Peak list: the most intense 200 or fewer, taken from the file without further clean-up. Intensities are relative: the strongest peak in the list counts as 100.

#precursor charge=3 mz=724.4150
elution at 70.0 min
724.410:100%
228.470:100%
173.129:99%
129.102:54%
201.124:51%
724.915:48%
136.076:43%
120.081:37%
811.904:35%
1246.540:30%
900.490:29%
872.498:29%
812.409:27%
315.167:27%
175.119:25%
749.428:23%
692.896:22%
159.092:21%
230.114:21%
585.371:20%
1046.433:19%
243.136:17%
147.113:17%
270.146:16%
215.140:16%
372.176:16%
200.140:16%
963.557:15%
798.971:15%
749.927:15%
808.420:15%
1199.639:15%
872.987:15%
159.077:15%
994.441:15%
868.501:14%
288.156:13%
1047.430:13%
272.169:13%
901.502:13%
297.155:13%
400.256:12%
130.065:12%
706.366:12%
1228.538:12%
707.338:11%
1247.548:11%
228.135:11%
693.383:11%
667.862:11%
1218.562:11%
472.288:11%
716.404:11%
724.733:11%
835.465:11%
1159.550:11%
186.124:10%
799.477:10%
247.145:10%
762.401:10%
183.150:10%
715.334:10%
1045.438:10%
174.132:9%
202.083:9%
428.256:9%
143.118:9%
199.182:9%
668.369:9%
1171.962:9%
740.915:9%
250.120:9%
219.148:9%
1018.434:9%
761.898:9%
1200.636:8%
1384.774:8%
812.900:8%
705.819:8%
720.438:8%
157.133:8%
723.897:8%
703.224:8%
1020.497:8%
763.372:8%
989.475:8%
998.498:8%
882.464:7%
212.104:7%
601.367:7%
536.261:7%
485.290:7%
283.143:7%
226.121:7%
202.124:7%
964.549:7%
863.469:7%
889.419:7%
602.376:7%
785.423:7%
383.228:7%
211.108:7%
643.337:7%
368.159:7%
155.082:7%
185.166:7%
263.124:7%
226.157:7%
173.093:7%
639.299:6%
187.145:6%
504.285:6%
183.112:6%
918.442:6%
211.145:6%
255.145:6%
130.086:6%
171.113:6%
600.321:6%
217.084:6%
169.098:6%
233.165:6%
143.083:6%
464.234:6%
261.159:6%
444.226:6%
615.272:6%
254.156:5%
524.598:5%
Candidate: LSNIFVIGKGNKPW(diox)ISLPR
Estimated probability: 85%
PTMs: dioxidation on W14
Chemical formula: C101H163N27O26
Calculated monoisotopic mass: 2170.2263 Da
Mass error: -1.4 ppm
Share of listed intensity explained: 31%
Bond coverage: 12 of 18
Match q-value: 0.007
Species: Homo sapiens
Neutral mass: 2170.223 Da
Fragment assignments: immonium F = 120.081 | immonium W = 159.092 | a2 = 173.129 | a2 M+1 = 174.132 | y1 = 175.119 | b2-H2O = 183.112 | b2 = 201.124 | y4-NH3++ = 228.135 | y2-NH3 = 255.145 | y2 = 272.169 | b3-H2O = 297.155 | b3 = 315.167 | a4 = 400.256 | b4 = 428.256 | int. KPW(diox) = 444.226 | y4 = 472.288 | y5 = 585.371 | y10++ = 600.321 | y12++ = 692.896 | y13-NH3++ = 740.915 | y13++ = 749.428 | y13++ M+1 = 749.927 | y6-H2O = 785.423 | y14++ = 798.971 | y14++ M+1 = 799.477 | y15++ = 872.498 | y7 = 900.490 | y7 M+1 = 901.502 | y10 = 1199.639 | y10 M+1 = 1200.636 | y12 = 1384.774

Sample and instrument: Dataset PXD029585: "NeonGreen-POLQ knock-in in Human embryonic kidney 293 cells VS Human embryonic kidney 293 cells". The sample derives from Homo sapiens. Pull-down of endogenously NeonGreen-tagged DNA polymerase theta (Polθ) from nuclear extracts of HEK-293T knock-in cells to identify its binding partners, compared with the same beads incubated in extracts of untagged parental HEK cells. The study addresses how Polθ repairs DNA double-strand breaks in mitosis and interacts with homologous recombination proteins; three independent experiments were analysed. Protease: trypsin. Spectra from Orbitrap Exploris 480, fragmentation method HCD.